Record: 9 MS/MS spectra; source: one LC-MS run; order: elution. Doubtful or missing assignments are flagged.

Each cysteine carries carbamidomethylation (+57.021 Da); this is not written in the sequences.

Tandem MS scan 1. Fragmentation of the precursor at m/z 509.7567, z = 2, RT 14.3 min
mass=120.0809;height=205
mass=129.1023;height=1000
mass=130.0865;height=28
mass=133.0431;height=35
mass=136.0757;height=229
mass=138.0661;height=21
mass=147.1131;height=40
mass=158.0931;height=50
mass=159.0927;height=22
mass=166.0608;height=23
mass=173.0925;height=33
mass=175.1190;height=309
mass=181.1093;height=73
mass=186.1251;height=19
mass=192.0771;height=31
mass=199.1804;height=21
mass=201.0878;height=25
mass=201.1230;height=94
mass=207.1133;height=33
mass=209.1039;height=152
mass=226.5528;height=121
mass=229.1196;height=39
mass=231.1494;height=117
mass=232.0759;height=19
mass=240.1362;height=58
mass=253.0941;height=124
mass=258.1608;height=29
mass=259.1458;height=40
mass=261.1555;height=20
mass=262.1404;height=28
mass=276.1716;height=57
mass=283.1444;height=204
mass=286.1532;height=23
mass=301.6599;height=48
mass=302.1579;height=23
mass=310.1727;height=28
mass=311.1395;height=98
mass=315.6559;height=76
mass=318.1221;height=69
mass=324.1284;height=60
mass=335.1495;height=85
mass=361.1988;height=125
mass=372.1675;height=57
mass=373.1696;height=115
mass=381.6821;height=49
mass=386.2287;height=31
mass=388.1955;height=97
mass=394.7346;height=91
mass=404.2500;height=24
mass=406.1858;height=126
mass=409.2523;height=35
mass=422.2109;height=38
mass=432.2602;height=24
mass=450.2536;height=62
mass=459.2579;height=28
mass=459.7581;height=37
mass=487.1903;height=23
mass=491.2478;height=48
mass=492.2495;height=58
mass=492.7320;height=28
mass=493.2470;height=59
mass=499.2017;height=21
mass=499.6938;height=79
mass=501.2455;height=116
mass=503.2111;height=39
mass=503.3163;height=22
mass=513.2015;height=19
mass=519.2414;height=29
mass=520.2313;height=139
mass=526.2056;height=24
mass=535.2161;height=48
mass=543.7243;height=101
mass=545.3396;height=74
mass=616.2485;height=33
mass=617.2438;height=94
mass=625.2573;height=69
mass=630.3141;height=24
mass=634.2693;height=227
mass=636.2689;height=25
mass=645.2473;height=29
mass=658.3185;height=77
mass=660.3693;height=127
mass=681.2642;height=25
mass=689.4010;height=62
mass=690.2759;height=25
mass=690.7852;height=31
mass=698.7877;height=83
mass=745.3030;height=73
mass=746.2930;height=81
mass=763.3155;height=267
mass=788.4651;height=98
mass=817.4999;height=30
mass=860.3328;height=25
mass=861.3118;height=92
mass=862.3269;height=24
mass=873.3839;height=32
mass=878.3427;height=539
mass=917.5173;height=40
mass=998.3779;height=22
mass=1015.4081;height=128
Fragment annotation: [(175.1190, "y1 +R"), (361.1988, "y2 +W"), (388.1955, "y5++ +REE"), (658.3185, "b5"), (158.0931, "y1-NH3"), (873.3839, "y6-NH3"), (501.2455, "precursor-NH3++"), (159.0927, "imm. W")]
Call: KDREEWR
Estimated confidence: 80%
Neutral mass: 1017.499 Da
Likely interfering peptide: KFYAHDENNACR/3 at m/z 508.89, with b2 276.1716, y2 335.1495, y3 406.1858, y4 520.2313, y5 634.2693, y6 763.3155, y7 878.3427, y8 1015.4081

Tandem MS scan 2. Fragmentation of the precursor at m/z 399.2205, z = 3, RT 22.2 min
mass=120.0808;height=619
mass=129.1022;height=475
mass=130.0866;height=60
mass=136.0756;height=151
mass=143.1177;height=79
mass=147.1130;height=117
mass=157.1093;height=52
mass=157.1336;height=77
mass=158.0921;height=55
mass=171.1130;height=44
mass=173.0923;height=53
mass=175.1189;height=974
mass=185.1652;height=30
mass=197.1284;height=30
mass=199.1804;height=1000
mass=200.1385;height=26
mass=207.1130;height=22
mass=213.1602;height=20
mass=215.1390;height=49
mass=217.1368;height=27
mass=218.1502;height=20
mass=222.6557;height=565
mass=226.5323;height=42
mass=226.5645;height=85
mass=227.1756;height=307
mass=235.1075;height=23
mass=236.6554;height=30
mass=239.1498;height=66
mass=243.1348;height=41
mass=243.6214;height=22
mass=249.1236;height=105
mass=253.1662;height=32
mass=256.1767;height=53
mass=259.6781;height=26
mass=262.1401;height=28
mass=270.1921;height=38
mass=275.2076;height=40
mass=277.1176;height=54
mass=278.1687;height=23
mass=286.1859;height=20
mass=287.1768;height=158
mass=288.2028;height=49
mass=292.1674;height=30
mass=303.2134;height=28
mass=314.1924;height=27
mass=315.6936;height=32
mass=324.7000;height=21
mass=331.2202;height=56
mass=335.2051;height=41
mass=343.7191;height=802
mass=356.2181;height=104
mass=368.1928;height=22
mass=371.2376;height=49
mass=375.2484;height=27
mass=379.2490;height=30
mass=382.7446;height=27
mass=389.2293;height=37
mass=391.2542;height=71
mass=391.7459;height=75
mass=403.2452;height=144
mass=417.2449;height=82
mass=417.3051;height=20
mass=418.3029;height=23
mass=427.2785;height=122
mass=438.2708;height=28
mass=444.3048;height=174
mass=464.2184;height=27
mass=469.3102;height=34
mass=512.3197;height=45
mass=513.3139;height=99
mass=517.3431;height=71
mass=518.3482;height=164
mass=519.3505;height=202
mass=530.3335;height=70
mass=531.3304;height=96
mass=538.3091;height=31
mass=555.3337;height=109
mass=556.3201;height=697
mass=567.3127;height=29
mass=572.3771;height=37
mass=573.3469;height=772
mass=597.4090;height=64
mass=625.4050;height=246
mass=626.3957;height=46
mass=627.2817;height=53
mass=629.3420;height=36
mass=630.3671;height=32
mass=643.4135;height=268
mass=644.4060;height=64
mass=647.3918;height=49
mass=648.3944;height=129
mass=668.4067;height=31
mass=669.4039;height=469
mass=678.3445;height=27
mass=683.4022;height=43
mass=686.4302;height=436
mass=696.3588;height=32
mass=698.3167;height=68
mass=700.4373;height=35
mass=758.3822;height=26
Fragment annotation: [(147.1130, "y1 +K"), (275.2076, "y2 +K"), (438.2708, "y3 +Y"), (567.3127, "y4 +E"), (696.3588, "y5 +E"), (256.1767, "b2 +VR"), (403.2452, "b3 +F"), (629.3420, "b5 +PE"), (758.3822, "b6 +E"), (129.1022, "y1-H2O"), (130.0866, "y1-NH3"), (678.3445, "y5-H2O"), (239.1498, "b2-NH3"), (120.0808, "b2-NH3++"), (375.2484, "a3"), (136.0756, "imm. Y")]
Call: VRFPEEYKK
Estimated confidence: 90%
Calculated mass: 1194.6397 Da | Intensity explained: 15% | From protein: Diguanylate cyclase (GGDEF) domain-containing protein (Ferpe_0784, H9UBK8) | Neutral mass: 1194.640 Da | Order taken from the database: V1-R2

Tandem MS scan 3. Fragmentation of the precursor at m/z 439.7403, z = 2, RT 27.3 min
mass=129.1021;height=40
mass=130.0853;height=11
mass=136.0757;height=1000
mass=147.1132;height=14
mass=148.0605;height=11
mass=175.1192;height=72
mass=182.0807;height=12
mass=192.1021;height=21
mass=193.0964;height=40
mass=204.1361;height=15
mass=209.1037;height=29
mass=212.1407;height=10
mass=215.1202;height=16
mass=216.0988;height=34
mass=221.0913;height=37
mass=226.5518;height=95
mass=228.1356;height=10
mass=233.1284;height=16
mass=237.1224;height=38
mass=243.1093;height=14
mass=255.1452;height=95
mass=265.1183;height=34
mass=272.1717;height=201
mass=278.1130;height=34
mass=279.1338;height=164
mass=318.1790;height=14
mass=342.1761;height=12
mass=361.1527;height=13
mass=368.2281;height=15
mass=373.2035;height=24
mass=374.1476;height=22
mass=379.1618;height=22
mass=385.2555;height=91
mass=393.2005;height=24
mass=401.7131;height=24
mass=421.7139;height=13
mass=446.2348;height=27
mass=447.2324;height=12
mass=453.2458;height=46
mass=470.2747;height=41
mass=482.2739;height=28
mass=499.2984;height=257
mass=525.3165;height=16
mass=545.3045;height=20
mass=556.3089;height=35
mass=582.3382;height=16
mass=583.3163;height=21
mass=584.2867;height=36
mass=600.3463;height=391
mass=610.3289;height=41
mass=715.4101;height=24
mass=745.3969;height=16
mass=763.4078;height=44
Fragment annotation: [(147.1132, "y1 +K"), (204.1361, "y2 +G"), (318.1790, "y3 +N"), (446.2348, "y5 +GA"), (545.3045, "y6 +V"), (715.4101, "y8 +GL"), (221.0913, "b2 +YG"), (129.1021, "y1-H2O"), (130.0853, "y1-NH3"), (193.0964, "a2"), (228.1356, "int VGA"), (243.1093, "int GAN"), (342.1761, "int VGAN"), (136.0757, "imm. Y")]
Call: YGLVGANGK
Estimated confidence: 99%
Calculated mass: 877.4658 Da | Intensity explained: 37% | From protein: 4-hydroxy-tetrahydrodipicolinate reductase (dapB, H9UAB0) | Neutral mass: 877.466 Da | Order taken from the database: G5-A6
Likely interfering peptide: GGYTNLPR/2 at m/z 439.23, with y1 175.1192, y2 272.1717, b3 278.1130, b4 379.1618, y3 385.2555, y4 499.2984, y5 600.3463, y6 763.4078

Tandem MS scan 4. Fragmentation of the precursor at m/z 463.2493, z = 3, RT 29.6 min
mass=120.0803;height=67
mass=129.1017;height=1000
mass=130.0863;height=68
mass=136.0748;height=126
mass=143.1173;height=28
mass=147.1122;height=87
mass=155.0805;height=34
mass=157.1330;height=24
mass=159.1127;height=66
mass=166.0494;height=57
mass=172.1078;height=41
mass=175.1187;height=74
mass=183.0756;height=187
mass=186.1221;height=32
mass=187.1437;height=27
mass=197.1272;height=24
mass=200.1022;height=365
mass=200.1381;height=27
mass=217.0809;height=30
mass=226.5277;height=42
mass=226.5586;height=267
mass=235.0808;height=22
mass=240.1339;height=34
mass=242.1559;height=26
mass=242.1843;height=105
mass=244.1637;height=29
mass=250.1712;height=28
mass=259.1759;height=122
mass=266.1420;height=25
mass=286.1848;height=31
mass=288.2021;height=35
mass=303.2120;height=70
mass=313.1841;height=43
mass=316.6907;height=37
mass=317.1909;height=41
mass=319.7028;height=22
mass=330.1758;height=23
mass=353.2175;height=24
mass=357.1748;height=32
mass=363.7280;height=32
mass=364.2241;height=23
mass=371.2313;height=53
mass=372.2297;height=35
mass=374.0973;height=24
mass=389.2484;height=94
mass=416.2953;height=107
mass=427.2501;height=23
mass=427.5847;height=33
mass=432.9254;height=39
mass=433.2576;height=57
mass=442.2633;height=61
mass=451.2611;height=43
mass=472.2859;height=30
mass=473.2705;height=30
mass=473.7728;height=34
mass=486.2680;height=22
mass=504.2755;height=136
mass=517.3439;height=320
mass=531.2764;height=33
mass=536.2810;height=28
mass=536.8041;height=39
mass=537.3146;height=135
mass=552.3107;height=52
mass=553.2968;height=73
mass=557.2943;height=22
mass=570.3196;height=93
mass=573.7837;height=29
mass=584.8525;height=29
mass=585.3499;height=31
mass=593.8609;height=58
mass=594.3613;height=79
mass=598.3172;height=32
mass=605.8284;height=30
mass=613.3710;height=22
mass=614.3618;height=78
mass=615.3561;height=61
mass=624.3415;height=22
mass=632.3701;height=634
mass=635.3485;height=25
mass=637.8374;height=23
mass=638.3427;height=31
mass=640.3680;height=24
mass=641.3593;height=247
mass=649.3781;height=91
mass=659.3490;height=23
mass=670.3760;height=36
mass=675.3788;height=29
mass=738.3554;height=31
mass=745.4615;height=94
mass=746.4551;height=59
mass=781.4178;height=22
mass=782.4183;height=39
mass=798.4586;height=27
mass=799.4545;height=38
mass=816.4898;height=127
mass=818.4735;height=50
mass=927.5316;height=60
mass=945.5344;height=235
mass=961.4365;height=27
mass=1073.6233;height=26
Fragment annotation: [(175.1187, "y1 +R"), (288.2021, "y2 +L"), (389.2484, "y3 +T"), (536.2810, "y4 +M(+15.99)"), (961.4365, "y7 +DFY"), (573.7837, "y9++ +GK"), (637.8374, "y10++ +K"), (242.1843, "b2 +LK"), (372.2297, "y3-NH3"), (186.1221, "y3-H2O++"), (472.2859, "y4-CH4SO"), (635.3485, "y5-CH4SO"), (782.4183, "y6-CH4SO"), (605.8284, "y10-CH4SO++"), (598.3172, "b10-H2O++"), (120.0803, "imm. F"), (136.0748, "imm. Y"), (638.3427, "y10++ isotope")]
Call: LKGKDFYM(+15.99)TLR
Estimated confidence: 90%
Calculated mass: 1386.7330 Da | Intensity explained: 11% | From protein: Glutamate--tRNA ligase (gltX, H9UAR2) | Neutral mass: 1386.726 Da | Order taken from the database: G3-K4, D5-Y7
Likely interfering peptide: AQLKEAIDTIRK/3 at m/z 462.61, with y1 147.1122, b2 200.1022, y2 303.2120, b3 313.1841, y3 416.2953, y4 517.3439, b5 570.3196, y5 632.3701, b6 641.3593, y7 816.4898, y8 945.5344, y9 1073.6233

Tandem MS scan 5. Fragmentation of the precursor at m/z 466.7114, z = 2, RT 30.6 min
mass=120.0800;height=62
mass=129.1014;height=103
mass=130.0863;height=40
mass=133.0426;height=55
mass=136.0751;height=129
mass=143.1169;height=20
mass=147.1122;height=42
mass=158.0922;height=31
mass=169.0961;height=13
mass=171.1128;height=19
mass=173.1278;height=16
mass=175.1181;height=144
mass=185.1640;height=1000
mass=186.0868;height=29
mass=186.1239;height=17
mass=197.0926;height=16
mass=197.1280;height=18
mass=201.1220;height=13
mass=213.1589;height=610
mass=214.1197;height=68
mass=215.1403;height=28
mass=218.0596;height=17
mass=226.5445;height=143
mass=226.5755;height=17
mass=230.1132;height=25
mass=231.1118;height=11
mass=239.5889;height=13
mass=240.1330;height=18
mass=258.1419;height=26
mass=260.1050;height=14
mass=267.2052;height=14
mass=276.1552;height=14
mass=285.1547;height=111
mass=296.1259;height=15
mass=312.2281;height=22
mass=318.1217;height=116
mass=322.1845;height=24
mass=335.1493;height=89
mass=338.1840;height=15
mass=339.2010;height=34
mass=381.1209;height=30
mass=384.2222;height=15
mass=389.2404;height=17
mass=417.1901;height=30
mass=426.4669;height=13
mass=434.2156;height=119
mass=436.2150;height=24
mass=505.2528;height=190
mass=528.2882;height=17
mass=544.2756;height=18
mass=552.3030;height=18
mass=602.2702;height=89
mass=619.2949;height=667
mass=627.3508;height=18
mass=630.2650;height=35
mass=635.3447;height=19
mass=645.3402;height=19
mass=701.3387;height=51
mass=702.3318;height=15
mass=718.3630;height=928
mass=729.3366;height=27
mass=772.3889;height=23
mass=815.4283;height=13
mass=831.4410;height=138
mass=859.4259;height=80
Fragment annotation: [(147.1122, "y1 +K"), (276.1552, "y2 +E"), (389.2404, "y3 +L"), (552.3030, "y4 +Y"), (772.3889, "y6 +GY"), (218.0596, "b2 +CG"), (381.1209, "b3 +Y"), (129.1014, "y1-H2O"), (130.0863, "y1-NH3"), (258.1419, "y2-H2O"), (133.0426, "a1"), (136.0751, "imm. Y")]
Call: CGYYLEK
Estimated confidence: 90%
Calculated mass: 931.4110 Da | Intensity explained: 9% | From protein: Phosphomannomutase (Ferpe_0261, H9UA64) | Neutral mass: 931.408 Da | Order taken from the database: none

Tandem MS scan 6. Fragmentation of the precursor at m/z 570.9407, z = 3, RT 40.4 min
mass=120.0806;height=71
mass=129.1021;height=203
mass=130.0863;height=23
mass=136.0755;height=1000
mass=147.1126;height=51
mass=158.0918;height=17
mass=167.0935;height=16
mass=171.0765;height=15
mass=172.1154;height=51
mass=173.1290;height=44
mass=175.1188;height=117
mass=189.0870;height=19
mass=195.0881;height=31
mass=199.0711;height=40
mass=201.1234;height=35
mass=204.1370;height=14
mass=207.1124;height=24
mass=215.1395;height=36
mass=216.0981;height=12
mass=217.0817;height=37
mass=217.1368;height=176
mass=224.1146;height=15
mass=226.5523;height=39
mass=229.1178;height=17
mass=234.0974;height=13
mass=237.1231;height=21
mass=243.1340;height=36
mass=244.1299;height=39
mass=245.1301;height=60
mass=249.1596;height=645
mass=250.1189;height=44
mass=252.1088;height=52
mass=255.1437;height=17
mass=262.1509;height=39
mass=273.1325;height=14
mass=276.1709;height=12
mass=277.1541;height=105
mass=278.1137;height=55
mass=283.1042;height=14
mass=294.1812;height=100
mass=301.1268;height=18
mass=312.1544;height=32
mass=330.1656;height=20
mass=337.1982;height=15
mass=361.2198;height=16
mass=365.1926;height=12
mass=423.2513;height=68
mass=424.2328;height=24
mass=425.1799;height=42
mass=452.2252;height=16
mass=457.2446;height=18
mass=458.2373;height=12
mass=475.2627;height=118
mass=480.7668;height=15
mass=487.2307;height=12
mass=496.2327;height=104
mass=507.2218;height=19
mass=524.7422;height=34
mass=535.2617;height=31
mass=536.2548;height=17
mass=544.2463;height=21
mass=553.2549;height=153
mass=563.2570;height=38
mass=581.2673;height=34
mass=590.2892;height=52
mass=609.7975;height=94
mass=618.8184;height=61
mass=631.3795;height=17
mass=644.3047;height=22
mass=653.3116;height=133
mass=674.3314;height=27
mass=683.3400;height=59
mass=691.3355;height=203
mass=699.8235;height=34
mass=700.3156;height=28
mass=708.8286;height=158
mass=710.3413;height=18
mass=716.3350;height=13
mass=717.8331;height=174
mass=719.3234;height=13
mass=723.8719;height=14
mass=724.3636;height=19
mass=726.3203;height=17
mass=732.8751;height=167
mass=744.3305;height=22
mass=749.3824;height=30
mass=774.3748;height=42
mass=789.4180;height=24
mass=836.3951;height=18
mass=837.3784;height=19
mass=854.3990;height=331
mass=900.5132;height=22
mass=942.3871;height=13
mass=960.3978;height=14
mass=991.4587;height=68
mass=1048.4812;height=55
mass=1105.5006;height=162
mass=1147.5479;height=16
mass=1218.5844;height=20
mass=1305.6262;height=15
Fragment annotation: [(175.1188, "y1 +R"), (262.1509, "y2 +S"), (361.2198, "y3 +V"), (475.2627, "y4 +N"), (590.2892, "y5 +D"), (691.3355, "y6 +T"), (854.3990, "y7 +Y"), (991.4587, "y8 +H"), (496.2327, "y8++"), (1048.4812, "y9 +G"), (524.7422, "y9++"), (1105.5006, "y10 +G"), (553.2549, "y10++"), (1218.5844, "y11 +L"), (609.7975, "y11++"), (1305.6262, "y12 +S"), (653.3116, "y12++"), (717.8331, "y13++ +E"), (774.3748, "y14++ +I"), (277.1541, "b2 +YI"), (158.0918, "y1-NH3"), (458.2373, "y4-NH3"), (836.3951, "y7-H2O"), (837.3784, "y7-NH3"), (487.2307, "y8-H2O++"), (544.2463, "y10-H2O++"), (644.3047, "y12-H2O++"), (708.8286, "y13-H2O++"), (716.3350, "b13-H2O++"), (249.1596, "a2"), (167.0935, "int GH-CO"), (173.1290, "int SL-CO"), (189.0870, "int ES-CO"), (195.0881, "int GH"), (199.0711, "int ES-H2O"), (201.1234, "int SL"), (215.1395, "int IE-CO"), (217.0817, "int ES"), (243.1340, "int IE"), (252.1088, "int GGH"), (273.1325, "int HY-CO"), (301.1268, "int HY"), (312.1544, "int IES-H2O"), (330.1656, "int IES"), (365.1926, "int LGGH"), (136.0755, "imm. Y")]
Call: YIESLGGHYTDNVSR
Estimated confidence: 99%
Calculated mass: 1709.8009 Da | Intensity explained: 68% | From protein: DNA ligase (ligA, H9UB41) | Neutral mass: 1709.800 Da | Order taken from the database: none

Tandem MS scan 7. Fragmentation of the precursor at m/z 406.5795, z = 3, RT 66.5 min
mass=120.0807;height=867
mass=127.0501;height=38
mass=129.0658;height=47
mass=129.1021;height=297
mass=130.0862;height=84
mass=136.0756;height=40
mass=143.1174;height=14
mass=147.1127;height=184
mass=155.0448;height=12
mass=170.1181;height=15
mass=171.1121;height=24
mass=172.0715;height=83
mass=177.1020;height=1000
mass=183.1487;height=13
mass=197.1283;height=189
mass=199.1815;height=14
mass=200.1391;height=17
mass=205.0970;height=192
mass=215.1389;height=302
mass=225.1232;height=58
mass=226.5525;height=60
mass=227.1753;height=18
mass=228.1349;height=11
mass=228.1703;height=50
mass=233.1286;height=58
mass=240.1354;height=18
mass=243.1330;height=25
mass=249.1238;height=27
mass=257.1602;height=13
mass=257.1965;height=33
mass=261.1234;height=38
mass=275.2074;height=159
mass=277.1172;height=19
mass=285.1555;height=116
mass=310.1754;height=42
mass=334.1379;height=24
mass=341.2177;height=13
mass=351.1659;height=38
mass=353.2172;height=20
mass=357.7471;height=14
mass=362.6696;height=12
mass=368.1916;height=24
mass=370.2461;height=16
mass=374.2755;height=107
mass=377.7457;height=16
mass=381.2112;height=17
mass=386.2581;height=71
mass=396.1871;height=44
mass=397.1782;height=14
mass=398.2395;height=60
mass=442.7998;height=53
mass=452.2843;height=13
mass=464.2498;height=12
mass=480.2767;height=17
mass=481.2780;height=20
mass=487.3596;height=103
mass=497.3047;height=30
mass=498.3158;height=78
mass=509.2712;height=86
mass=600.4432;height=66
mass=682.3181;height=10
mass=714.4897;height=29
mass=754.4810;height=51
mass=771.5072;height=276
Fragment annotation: [(147.1127, "y1 +K"), (275.2074, "y2 +K"), (374.2755, "y3 +V"), (487.3596, "y4 +L"), (600.4432, "y5 +L"), (714.4897, "y6 +N"), (357.7471, "y6++"), (771.5072, "y7 +G"), (386.2581, "y7++"), (442.7998, "y8++ +I"), (205.0970, "b2 +GF"), (334.1379, "b3 +E"), (129.1021, "y1-H2O"), (130.0862, "y1-NH3"), (257.1965, "y2-H2O"), (754.4810, "y7-NH3"), (377.7457, "y7-NH3++"), (498.3158, "y9-H2O++"), (177.1020, "a2"), (143.1174, "int IG-CO"), (171.1121, "int IG"), (172.0715, "int GN"), (199.1815, "int LL-CO"), (200.1391, "int NL-CO"), (215.1389, "int EI-CO"), (225.1232, "int EI-H2O"), (227.1753, "int LL"), (228.1349, "int NL"), (228.1703, "int VK"), (243.1330, "int EI"), (249.1238, "int FE-CO"), (277.1172, "int FE"), (285.1555, "int IGN"), (341.2177, "int NLL"), (398.2395, "int IGNL"), (120.0807, "imm. F")]
Call: GFEIGNLLVKK
Estimated confidence: 99%
Calculated mass: 1216.7180 Da | Intensity explained: 83% | From protein: Thioredoxin reductase (Ferpe_0870, H9UBU1) | Neutral mass: 1216.717 Da | Order taken from the database: G1-F2

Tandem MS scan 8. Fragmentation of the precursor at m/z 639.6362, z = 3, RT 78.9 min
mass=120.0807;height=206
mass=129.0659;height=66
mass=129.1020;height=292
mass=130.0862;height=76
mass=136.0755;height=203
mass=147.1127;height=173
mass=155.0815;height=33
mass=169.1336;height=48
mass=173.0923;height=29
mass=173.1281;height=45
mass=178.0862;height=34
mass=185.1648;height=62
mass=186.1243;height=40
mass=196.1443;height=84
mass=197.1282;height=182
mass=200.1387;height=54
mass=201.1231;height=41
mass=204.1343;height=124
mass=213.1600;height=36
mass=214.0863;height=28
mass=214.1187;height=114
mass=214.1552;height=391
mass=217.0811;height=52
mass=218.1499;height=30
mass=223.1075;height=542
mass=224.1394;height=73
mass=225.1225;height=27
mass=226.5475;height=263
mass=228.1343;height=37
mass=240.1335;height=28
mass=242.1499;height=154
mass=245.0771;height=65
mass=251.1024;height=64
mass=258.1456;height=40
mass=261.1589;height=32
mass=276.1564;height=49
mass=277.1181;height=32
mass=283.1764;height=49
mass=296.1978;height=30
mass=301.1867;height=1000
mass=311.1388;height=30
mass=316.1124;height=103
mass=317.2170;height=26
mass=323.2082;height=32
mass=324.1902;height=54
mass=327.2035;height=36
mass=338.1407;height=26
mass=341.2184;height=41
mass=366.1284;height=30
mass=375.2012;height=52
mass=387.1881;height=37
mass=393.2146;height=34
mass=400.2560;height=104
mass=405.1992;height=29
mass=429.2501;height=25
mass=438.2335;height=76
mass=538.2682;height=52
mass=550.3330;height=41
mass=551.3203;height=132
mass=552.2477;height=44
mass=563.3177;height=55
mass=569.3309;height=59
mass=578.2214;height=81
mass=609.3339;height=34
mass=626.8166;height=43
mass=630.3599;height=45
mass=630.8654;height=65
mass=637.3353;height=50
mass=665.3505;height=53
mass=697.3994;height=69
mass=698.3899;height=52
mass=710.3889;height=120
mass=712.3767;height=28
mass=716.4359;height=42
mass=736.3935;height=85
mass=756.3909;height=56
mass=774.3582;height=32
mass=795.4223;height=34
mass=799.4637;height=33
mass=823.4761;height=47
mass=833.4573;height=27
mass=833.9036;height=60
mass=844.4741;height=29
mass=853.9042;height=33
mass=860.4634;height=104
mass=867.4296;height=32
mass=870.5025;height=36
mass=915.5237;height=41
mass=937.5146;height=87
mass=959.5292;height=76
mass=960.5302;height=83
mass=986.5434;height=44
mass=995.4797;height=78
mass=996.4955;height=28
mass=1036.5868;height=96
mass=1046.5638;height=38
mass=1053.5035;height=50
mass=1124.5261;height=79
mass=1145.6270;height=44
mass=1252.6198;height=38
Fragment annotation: [(147.1127, "y1 +K"), (276.1564, "y2 +E"), (405.1992, "y3 +E"), (665.3505, "y5 +LF"), (736.3935, "y6 +A"), (867.4296, "y7 +M"), (995.4797, "y9 +GA"), (1124.5261, "y10 +E"), (1252.6198, "y11 +K"), (626.8166, "y11++"), (833.9036, "y15++"), (251.1024, "b2 +SY"), (366.1284, "b3 +D"), (129.1020, "y1-H2O"), (130.0862, "y1-NH3"), (258.1456, "y2-H2O"), (387.1881, "y3-H2O"), (223.1075, "a2"), (338.1407, "a3"), (316.1124, "int DEA"), (120.0807, "imm. F"), (136.0755, "imm. Y")]
Call: SYDEAVKEGAMALFEEK
Estimated confidence: 99%
Calculated mass: 1915.8873 Da | Intensity explained: 29% | From protein: Alanine--tRNA ligase (alaS, H9U9P0) | Neutral mass: 1915.887 Da | Order taken from the database: S1-Y2, E4-V6, G9-A10, L13-F14
Likely interfering peptide: QIVNIFYVPGK/2 at m/z 639.37, with y2 204.1343, b2 242.1499, y3 301.1867, b3 341.2184, y4 400.2560, y5 563.3177, y6 710.3889, y7 823.4761, y8 937.5146, y9 1036.5868

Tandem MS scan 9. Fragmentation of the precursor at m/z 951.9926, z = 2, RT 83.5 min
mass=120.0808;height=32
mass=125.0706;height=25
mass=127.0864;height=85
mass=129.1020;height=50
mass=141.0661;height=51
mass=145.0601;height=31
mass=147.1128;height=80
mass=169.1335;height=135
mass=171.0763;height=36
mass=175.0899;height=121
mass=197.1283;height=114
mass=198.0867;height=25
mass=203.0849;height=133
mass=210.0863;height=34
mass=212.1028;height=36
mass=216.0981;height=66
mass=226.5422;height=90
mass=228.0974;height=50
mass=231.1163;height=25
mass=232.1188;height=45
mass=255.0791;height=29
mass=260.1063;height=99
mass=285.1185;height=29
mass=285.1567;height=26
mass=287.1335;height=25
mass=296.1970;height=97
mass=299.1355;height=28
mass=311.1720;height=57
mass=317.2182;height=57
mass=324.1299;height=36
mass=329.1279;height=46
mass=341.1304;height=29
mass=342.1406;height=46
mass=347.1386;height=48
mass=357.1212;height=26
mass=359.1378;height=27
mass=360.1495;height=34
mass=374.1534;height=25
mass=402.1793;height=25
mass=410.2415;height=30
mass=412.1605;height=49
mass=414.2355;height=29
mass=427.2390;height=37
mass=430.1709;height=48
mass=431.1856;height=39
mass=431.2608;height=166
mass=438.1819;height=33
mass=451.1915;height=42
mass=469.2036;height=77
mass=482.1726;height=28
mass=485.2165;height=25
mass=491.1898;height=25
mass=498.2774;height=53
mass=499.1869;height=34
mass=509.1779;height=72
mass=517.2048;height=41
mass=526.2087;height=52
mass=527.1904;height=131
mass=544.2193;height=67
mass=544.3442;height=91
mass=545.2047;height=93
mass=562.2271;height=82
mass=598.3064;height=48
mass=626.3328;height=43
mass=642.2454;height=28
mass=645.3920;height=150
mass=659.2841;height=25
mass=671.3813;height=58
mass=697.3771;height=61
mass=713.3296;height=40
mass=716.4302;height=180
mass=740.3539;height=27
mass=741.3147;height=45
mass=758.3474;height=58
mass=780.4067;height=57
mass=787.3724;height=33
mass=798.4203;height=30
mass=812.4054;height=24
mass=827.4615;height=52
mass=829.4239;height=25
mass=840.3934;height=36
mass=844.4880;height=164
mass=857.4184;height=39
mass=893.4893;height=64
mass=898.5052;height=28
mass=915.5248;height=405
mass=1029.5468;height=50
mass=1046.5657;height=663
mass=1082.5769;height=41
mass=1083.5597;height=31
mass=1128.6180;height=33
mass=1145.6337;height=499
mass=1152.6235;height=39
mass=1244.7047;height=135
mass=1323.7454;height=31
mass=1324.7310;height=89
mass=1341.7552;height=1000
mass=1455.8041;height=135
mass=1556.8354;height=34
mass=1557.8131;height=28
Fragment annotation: [(147.1128, "y1 +K"), (317.2182, "y3 +GI"), (431.2608, "y4 +N"), (544.3442, "y5 +I"), (645.3920, "y6 +T"), (716.4302, "y7 +A"), (844.4880, "y8 +Q"), (915.5248, "y9 +A"), (1046.5657, "y10 +M"), (1145.6337, "y11 +V"), (1244.7047, "y12 +V"), (1341.7552, "y13 +P"), (671.3813, "y13++"), (1455.8041, "y14 +N"), (1556.8354, "y15 +T"), (203.0849, "b2 +AM"), (260.1063, "b3 +G"), (347.1386, "b4 +S"), (562.2271, "b6 +TN"), (659.2841, "b7 +P"), (758.3474, "b8 +V"), (857.4184, "b9 +V"), (129.1020, "y1-H2O"), (414.2355, "y4-NH3"), (827.4615, "y8-NH3"), (898.5052, "y9-NH3"), (1029.5468, "y10-NH3"), (1128.6180, "y11-NH3"), (1323.7454, "y13-H2O"), (1324.7310, "y13-NH3"), (329.1279, "b4-H2O"), (430.1709, "b5-H2O"), (544.2193, "b6-H2O"), (545.2047, "b6-NH3"), (840.3934, "b9-NH3"), (175.0899, "a2"), (829.4239, "a9"), (145.0601, "int GS"), (169.1335, "int PV-CO"), (197.1283, "int PV"), (198.0867, "int TN-H2O"), (212.1028, "int NP"), (216.0981, "int TN"), (231.1163, "int VM"), (285.1567, "int ING"), (296.1970, "int PVV"), (311.1720, "int NPV"), (360.1495, "int GSTN"), (402.1793, "int MAQA"), (410.2415, "int NPVV"), (427.2390, "int PVVM"), (498.2774, "int PVVMA"), (626.3328, "int PVVMAQ")]
Call: AMGSTNPVVMAQATINGIK
Estimated confidence: 99%
Calculated mass: 1901.9703 Da | Intensity explained: 75% | From protein: Small ribosomal subunit protein uS5 (rpsE, H9UD80) | Neutral mass: 1901.971 Da | Order taken from the database: A1-M2, G17-I18

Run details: Origin (species): Fervidobacterium pennivorans DSM 9078. Conditions of this sample: strain: DSM 9078; genome: CP003260. The sample was digested using trypsin. Mass spectrometer: Orbitrap Exploris 480.